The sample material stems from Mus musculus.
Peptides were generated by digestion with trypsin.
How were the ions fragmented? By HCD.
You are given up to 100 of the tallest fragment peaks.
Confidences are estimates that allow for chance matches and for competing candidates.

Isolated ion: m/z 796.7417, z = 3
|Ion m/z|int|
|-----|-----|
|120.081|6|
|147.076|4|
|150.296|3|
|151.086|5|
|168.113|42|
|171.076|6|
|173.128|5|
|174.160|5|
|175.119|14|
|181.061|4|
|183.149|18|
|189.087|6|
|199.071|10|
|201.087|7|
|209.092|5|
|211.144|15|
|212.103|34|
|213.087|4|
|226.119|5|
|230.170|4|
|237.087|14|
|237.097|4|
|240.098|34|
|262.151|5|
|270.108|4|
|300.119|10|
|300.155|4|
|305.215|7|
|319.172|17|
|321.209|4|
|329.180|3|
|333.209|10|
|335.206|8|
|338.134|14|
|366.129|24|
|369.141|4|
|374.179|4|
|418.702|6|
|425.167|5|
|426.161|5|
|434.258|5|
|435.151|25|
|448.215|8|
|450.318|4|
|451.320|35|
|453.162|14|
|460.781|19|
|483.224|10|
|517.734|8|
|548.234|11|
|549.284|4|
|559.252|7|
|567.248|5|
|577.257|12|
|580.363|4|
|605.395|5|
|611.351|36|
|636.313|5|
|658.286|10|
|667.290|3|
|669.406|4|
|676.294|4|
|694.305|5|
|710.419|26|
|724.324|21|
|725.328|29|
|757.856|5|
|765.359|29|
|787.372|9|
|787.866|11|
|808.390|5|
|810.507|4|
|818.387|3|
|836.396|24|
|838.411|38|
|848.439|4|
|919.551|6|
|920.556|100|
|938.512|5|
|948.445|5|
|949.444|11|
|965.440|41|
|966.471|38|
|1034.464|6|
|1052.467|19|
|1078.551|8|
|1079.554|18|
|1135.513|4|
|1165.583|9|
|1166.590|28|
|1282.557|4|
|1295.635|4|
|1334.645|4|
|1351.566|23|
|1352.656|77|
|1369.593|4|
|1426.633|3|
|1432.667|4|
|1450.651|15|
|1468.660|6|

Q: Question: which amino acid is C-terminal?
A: Lysine, i.e. K.

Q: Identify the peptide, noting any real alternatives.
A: [TMTpro]-EDSEAESTESVPLVC[Carbamidomethyl]K[TMTpro], probability 99%

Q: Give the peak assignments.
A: 451.320 (y1); 611.351 (y2); 710.419 (y3); 920.556 (y5); 460.781 (y5^2+); 434.258 (b1); 549.284 (b2); 636.313 (b3); 765.359 (b4); 836.396 (b5); 965.440 (b6); 1052.467 (b7); 1282.557 (b9); 1369.593 (b10); 1468.660 (b11); 818.387 (b5-H2O); 1034.464 (b7-H2O); 1135.513 (b8-H2O); 1450.651 (b11-H2O); 305.215 (tag ion)

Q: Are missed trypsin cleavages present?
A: There are none.

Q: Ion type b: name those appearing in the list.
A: b1, b2, b3, b4, b5, b6, b7, b9, b10 and b11.

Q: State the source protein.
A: Metabotropic glycine receptor (Gpr158, Q8C419), residues 863 to 878.